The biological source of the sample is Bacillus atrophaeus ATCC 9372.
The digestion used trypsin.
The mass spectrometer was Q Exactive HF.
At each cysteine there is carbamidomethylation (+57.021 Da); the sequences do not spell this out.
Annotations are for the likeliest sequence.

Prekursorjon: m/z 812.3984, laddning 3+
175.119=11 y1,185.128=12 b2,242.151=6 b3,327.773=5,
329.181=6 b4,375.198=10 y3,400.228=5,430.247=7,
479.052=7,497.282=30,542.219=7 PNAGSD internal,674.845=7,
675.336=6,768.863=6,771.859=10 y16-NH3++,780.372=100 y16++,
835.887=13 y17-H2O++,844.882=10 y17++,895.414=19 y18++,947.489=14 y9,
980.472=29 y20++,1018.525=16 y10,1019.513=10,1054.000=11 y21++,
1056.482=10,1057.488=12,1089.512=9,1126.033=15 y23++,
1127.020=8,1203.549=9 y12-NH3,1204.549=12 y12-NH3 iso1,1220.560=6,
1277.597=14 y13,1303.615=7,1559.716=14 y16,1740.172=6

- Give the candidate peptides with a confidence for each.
  ALGSFGLTEPNAGSDAGGTQTKAER, probability 0.99